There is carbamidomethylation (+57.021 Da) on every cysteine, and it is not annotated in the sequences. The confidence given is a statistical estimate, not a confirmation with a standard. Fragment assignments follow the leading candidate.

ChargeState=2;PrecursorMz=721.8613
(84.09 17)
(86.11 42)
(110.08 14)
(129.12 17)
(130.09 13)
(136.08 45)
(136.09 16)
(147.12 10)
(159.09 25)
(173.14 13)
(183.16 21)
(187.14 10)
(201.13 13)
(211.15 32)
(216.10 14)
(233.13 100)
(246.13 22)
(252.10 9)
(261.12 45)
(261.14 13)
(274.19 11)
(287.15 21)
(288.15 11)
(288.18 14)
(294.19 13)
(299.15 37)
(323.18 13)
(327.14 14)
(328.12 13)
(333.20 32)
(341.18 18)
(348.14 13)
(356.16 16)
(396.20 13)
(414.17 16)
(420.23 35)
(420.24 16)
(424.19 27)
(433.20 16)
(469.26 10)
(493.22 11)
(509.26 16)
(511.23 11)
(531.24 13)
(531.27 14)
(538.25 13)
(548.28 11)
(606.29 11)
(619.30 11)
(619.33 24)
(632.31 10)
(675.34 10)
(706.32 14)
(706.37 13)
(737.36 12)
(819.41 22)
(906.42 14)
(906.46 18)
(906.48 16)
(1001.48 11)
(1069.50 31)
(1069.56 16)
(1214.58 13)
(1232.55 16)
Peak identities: 333.20 -> y2; 420.23 -> y3; 548.28 -> y4; 619.33 -> y5; 706.37 -> y6; 819.41 -> y7; 906.46 -> y8; 1069.50 -> y9; 1232.55 -> y10; 737.36 -> b6; 531.27 -> y4-NH3; 1214.58 -> y10-H2O; 606.29 -> b5-H2O; 288.15 -> internal SLS; 414.17 -> internal YYS; 159.09 -> imm W
Proposed sequence: IPYYSLSAQSWK
Conf.: 99%
Not ruled out: nothing close
Elemental formula: C69H99N15O19
Explained intensity: 25%
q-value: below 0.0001
Observed mass: 1441.708 Da
Order not fixed by the main ion series: I1-P2, W11-K12

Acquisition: The sample: organism: Helicobacter pylori. Digestion: trypsin.